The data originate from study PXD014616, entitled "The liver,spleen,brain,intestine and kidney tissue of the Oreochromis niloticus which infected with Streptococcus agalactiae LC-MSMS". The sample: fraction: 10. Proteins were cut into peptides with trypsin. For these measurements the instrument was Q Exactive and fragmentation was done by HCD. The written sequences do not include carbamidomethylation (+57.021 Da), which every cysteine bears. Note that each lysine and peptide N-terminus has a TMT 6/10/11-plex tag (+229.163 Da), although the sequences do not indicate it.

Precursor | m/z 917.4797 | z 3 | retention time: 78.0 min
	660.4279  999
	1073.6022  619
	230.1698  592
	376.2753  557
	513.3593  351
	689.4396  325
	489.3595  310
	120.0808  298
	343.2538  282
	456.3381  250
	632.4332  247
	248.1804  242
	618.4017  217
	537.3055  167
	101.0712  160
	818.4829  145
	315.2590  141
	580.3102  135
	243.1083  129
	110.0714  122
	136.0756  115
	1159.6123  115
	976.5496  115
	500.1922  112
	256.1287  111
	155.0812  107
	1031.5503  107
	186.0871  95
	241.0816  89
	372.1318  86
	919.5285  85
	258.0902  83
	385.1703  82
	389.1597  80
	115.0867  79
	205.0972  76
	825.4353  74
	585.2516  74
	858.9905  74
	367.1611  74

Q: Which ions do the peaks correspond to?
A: imm Q at 101.0712 | imm F at 120.0808 | PG internal at 155.0812 | GQ internal at 186.0871 | GF internal at 205.0972 | whole tag at 230.1698 | NQ internal at 243.1083 | PGT internal at 256.1287 | PC internal at 258.0902 | a1 at 315.2590 | b1 at 343.2538 | PCN internal at 372.1318 | y1 at 376.2753 | EPGT internal at 385.1703 | b2 at 456.3381 | y2 at 489.3595 | PCNQ internal at 500.1922 | b3 at 513.3593 | y8++ at 537.3055 | PGTEAE internal at 585.2516 | y3 at 618.4017 | a4 at 632.4332 | b4 at 660.4279 | y4 at 689.4396 | y5 at 818.4829 | y6 at 919.5285 | y7 at 976.5496 | b7 at 1031.5503 | y8 at 1073.6022 | b8 at 1159.6123

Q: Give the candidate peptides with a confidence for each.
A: ILGFPCNQFGGQEPGTEAEIK 0.99

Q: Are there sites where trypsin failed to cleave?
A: No missed cleavages.